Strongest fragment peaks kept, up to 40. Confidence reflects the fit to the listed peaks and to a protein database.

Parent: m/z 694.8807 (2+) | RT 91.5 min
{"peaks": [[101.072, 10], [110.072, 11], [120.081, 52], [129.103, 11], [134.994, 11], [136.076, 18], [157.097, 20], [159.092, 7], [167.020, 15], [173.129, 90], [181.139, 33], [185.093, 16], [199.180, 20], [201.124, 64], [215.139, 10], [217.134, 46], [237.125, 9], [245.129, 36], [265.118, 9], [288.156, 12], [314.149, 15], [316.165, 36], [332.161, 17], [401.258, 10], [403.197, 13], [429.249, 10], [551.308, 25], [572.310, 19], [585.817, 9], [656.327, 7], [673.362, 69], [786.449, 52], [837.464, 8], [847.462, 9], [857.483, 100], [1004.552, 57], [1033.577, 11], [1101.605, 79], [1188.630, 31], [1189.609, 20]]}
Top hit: SLSPFAITYLDR(+6)
Estimated confidence: near certain
Runners-up: n/a
Formula: C58[13C]6H99N15O19 | Calculated mass: 1387.7443 Da | Error: +1.8 ppm | Bond coverage: 8 of 11 | Protein match: Transmembrane protein 214 (TMEM214, Q6NUQ4) | Protein's organism: Homo sapiens | Order not fixed by the main ion series: S1-L2, Y9-D11
Explained peaks: 857.483 = y7 | 173.129 = a2 | 1101.605 = y9 | 673.362 = y5 | 201.124 = b2 | 1004.552 = y8 | 786.449 = y6 | 120.081 = imm F | 217.134 = int PF-CO | 245.129 = int PF | 316.165 = int PFA | 181.139 = y1 | 1188.630 = y10 | 551.308 = y9++ | 157.097 = int SP-CO | 572.310 = y4 | 136.076 = imm Y | 332.161 = int SPF | 185.093 = int SP | 314.149 = int SPF-H2O | 403.197 = int SPFA | 288.156 = b3 | 215.139 = int IT | 429.249 = y7++ | 237.125 = int TY-CO | 585.817 = y10-H2O++ | 265.118 = int TY

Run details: Taxon: Homo sapiens. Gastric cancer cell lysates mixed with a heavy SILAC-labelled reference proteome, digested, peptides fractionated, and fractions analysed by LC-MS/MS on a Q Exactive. Protease used: trypsin. Recorded with HCD fragmentation (instrument: Q Exactive).